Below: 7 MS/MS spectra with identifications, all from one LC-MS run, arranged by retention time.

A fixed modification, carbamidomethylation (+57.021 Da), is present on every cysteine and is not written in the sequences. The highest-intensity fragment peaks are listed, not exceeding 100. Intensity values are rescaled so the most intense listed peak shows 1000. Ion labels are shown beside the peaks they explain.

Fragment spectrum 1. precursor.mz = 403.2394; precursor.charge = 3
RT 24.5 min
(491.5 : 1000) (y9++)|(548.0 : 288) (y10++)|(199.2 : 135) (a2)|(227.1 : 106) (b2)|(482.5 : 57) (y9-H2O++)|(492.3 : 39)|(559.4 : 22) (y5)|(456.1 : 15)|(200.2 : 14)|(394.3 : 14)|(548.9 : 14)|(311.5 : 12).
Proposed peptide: ILADHVVELAK
P(correct): 0.90
Explained intensity: 94%

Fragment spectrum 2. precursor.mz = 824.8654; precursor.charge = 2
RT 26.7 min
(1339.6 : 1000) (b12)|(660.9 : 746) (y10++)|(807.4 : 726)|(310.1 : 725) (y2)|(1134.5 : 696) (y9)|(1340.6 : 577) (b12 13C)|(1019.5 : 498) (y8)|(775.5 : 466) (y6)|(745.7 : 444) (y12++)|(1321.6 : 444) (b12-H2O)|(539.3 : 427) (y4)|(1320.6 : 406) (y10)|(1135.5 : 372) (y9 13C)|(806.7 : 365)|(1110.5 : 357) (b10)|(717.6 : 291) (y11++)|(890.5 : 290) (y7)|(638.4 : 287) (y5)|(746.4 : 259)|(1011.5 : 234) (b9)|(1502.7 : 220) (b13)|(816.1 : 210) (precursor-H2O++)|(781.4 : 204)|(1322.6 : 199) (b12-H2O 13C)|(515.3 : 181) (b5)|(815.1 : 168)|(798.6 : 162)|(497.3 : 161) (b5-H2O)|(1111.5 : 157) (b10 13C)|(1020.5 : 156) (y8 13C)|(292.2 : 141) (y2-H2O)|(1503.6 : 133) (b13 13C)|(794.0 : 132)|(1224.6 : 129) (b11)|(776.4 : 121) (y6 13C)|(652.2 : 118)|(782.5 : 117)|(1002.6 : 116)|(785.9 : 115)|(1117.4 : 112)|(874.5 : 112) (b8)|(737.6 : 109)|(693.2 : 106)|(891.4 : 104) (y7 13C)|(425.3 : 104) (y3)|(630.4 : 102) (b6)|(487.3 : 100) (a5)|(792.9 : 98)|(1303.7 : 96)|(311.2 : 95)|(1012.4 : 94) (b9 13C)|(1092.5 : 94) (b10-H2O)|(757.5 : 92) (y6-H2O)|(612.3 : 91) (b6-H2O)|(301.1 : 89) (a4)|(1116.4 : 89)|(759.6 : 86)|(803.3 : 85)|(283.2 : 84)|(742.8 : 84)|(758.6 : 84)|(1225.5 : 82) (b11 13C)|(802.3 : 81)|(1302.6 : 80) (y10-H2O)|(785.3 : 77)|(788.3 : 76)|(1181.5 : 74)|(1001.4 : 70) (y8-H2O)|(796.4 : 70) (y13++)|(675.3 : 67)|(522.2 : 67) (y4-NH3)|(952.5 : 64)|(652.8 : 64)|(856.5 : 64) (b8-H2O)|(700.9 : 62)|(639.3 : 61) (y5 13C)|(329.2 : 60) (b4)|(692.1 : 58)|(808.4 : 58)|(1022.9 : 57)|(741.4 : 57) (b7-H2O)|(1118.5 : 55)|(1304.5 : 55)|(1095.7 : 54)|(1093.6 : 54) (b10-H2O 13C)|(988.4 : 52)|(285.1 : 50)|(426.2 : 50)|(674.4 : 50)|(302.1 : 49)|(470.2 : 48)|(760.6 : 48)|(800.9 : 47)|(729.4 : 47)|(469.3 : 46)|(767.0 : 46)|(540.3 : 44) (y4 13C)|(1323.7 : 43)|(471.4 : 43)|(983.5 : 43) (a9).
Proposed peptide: GTGLWDEDHVNDYK
P(correct): 0.99
Explained intensity: 70%

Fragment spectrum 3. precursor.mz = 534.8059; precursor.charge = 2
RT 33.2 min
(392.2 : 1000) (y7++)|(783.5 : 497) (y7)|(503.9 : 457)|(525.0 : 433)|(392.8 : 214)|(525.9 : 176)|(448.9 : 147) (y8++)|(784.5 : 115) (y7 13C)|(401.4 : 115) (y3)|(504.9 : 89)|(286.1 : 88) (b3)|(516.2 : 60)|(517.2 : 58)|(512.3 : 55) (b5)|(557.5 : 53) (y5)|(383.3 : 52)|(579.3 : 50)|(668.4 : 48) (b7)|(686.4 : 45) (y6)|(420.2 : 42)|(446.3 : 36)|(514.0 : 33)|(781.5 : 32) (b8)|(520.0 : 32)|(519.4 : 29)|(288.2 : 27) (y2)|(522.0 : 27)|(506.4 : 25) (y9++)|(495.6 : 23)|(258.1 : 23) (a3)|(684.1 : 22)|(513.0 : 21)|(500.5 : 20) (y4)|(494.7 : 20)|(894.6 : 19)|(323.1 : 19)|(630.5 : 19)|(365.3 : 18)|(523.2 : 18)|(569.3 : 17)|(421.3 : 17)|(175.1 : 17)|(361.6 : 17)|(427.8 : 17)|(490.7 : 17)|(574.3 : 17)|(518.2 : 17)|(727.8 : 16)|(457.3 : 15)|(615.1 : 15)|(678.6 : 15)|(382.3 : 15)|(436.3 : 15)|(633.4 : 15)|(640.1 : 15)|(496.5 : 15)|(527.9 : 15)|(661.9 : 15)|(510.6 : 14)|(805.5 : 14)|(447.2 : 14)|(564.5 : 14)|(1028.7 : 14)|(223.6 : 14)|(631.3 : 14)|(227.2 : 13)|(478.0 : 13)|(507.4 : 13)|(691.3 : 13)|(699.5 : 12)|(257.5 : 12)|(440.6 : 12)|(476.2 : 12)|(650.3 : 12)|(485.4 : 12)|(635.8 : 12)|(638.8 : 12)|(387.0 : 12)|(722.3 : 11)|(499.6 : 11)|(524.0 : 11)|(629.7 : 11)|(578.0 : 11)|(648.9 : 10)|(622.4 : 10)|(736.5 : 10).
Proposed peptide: GDIPEGVILR
P(correct): 0.99
Explained intensity: 47%

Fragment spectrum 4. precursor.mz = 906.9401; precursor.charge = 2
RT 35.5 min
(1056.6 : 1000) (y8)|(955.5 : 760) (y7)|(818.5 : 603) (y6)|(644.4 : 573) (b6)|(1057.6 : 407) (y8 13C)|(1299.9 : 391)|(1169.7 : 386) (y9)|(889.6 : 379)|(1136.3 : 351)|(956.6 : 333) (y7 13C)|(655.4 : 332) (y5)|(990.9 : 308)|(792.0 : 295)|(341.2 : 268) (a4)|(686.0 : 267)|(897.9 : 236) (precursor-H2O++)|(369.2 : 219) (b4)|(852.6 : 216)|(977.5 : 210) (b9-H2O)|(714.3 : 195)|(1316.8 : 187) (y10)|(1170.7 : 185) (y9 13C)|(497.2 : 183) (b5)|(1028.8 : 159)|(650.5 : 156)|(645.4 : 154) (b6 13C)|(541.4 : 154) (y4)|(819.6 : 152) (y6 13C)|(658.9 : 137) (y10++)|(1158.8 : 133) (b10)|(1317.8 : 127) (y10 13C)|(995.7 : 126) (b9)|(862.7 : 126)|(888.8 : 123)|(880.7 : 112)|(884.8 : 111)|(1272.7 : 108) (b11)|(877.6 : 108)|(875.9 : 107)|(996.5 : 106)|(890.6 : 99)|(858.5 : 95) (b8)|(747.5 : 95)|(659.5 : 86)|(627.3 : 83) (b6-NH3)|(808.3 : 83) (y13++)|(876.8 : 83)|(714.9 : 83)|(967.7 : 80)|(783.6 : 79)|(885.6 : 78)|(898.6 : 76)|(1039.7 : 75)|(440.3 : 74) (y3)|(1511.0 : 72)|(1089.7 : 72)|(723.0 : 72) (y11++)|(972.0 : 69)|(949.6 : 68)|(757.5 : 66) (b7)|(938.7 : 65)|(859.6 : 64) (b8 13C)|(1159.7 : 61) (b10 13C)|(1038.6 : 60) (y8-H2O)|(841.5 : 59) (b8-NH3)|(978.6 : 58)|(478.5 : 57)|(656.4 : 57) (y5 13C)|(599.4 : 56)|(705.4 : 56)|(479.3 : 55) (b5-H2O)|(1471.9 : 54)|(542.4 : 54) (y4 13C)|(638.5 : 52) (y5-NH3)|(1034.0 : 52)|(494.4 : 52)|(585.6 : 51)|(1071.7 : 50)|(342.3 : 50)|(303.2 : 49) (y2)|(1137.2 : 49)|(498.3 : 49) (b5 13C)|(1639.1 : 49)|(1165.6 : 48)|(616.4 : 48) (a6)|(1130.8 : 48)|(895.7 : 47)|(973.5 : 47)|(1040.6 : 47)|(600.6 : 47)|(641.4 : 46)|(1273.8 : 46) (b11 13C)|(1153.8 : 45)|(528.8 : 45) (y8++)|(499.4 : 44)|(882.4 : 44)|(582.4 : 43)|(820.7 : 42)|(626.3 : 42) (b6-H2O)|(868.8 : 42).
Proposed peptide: [Gln->pyro-Glu]-QSGIQFLTHYNTHQR
P(correct): 0.99
Explained intensity: 58%

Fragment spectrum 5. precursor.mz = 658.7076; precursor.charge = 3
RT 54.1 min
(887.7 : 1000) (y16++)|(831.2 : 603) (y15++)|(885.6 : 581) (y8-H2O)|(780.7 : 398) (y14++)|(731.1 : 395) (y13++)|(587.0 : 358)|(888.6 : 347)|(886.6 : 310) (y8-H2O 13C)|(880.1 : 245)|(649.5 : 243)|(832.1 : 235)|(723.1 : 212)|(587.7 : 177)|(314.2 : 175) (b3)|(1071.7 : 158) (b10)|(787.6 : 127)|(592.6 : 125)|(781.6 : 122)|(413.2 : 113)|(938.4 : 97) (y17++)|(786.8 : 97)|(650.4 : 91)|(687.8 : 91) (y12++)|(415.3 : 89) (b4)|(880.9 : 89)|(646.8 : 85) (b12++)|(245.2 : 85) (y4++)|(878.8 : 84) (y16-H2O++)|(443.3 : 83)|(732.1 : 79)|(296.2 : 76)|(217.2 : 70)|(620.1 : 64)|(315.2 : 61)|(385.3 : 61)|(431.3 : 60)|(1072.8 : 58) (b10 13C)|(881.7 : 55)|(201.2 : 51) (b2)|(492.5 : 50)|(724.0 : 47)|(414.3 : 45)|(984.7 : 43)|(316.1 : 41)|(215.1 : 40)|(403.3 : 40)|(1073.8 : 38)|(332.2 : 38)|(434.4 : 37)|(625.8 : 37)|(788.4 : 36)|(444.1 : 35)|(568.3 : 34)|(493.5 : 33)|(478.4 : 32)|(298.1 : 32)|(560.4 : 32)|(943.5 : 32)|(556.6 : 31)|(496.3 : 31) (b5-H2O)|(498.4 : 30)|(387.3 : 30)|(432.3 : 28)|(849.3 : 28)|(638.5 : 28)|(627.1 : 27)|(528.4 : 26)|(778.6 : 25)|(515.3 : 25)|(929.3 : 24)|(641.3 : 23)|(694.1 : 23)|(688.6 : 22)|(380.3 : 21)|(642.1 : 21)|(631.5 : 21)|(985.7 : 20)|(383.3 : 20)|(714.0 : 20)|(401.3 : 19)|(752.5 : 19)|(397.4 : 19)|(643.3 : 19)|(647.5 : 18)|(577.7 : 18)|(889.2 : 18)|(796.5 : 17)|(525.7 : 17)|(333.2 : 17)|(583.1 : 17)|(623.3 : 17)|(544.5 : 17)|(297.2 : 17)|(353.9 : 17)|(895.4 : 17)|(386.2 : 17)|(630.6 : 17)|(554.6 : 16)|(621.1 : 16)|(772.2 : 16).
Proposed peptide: VTITVSPLLFGYGHTIQK
P(correct): 0.99
Explained intensity: 47%

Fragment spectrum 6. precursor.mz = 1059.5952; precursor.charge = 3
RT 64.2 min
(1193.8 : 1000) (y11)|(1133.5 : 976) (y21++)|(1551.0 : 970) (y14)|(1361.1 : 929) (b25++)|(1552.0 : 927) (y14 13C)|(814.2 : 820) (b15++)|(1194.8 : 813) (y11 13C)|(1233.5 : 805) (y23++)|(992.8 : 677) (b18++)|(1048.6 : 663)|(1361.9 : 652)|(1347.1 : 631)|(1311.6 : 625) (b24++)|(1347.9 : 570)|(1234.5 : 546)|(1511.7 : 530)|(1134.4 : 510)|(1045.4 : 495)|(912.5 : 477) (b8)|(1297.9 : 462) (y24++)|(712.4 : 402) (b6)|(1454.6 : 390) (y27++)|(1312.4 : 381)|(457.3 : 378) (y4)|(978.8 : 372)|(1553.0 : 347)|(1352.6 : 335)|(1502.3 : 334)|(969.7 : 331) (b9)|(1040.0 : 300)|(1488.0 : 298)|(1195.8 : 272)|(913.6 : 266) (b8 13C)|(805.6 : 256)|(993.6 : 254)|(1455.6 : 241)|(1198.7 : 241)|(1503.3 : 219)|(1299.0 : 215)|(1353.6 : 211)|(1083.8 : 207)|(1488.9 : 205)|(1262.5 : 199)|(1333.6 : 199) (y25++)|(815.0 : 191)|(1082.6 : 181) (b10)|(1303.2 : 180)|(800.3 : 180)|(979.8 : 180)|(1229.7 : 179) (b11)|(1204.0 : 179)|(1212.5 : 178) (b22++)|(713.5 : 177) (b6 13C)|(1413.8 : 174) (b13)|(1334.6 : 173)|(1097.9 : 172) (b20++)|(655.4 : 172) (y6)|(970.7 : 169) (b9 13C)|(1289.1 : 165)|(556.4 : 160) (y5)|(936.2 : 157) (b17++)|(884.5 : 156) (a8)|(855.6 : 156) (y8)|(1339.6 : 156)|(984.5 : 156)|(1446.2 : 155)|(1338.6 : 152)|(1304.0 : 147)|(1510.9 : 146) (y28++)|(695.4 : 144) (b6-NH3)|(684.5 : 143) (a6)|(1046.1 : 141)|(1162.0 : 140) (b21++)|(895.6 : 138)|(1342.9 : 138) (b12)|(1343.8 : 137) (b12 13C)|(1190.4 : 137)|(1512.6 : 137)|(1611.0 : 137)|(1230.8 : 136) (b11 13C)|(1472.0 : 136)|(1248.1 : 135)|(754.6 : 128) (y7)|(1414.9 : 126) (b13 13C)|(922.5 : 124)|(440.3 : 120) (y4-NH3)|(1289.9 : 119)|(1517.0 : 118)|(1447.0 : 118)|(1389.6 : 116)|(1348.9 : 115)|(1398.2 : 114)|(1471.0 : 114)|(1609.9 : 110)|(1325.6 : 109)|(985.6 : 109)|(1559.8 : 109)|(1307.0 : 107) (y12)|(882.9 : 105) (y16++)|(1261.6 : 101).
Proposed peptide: RLNQAEAEGIFLAGRPFIPLQTVVVPQGR
P(correct): 0.99
Explained intensity: 52%

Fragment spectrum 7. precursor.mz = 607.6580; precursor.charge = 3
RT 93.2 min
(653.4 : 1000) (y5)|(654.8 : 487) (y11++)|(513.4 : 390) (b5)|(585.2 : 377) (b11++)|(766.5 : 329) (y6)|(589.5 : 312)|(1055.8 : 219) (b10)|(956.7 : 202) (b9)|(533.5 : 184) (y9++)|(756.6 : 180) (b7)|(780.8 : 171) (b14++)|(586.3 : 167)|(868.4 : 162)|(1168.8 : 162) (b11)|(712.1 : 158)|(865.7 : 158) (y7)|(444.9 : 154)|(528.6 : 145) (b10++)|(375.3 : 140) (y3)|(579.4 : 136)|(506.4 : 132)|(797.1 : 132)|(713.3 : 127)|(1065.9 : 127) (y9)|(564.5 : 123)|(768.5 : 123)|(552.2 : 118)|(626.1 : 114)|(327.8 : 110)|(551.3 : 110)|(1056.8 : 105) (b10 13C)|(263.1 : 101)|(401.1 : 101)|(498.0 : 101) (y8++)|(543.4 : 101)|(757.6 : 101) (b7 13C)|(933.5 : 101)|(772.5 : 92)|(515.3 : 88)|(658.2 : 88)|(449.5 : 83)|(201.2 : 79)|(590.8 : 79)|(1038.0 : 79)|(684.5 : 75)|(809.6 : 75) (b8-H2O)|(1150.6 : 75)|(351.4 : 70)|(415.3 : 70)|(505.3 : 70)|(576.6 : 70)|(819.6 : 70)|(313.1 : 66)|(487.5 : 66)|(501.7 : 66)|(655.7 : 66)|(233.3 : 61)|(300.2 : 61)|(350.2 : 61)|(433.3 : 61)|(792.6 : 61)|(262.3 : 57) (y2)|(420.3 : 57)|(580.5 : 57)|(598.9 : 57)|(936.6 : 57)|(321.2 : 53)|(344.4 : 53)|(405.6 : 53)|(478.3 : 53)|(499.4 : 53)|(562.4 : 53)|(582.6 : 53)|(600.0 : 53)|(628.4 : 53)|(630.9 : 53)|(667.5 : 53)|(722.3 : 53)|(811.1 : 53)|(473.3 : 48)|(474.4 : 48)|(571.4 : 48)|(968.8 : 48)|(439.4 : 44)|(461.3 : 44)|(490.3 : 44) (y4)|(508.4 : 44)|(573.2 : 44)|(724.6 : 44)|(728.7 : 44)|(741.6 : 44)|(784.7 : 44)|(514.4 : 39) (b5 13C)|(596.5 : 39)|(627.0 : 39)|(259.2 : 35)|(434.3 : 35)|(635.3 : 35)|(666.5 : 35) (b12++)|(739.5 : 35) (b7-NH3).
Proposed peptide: ASQLLGWAEVLYDLSR
P(correct): 0.99
Explained intensity: 45%

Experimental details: Taxonomy: Trypanosoma brucei brucei TREU927. Affinity-purified small subunit assembly intermediate of the Trypanosoma brucei mitochondrial ribosome was analysed by LC-MS/MS to inventory mitoribosomal proteins and maturation factors. The inventory supported a cryo-EM structure. No comparison groups are designed. Reduction (TCEP), alkylation (iodoacetamide), Lys-C and trypsin digestion, Sep-Pak tC18 cleanup; LC-MS/MS on LTQ Orbitrap Elite, 120,000 resolution MS1, ion trap fragmentation. Experimental condition: strain: TREU927; material: affinity-purified mitoribosomal small subunit assembly intermediate. Protease: trypsin. The measurements were made on LTQ Orbitrap Elite. Low-resolution MS/MS; allow 0.5 m/z on fragment masses.